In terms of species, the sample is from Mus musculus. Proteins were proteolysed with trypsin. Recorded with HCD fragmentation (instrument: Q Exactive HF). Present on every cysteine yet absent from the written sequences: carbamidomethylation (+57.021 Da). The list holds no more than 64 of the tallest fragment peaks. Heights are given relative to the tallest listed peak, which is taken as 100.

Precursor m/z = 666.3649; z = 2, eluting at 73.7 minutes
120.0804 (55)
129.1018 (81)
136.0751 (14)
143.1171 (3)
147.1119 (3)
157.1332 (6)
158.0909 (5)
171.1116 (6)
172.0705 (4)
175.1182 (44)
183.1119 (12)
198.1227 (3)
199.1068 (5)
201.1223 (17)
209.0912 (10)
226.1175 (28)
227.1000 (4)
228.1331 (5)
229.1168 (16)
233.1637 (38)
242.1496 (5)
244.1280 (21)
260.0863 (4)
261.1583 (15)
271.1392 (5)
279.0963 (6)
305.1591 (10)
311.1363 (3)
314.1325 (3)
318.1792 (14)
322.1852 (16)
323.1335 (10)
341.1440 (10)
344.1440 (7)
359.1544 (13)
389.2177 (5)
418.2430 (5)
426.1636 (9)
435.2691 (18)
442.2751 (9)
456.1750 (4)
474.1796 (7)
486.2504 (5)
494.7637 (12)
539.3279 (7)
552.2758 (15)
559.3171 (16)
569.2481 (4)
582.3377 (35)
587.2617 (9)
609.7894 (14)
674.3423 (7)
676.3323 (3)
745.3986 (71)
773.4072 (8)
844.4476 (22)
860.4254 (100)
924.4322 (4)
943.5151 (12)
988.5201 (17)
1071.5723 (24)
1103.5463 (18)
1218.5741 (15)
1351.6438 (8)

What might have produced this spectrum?
FLGAVAVDLGVDR
Confidence in the match: almost certain, 99%

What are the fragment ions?
ion	m/z
y_1 +R	175.1182
y_6	674.3423
y_8 +AV	844.4476
y_11 +GAV	1071.5723
b_2 +FL	261.1583
b_3 +G	318.1792
b_4 +A	389.2177
b_6 +VA	559.3171
b_8 +VD	773.4072
b_10 +LG	943.5151
y_1-NH3	158.0909
a_2	233.1637
GAV internal	228.1331
LGA internal	242.1496
Imm-F	120.0804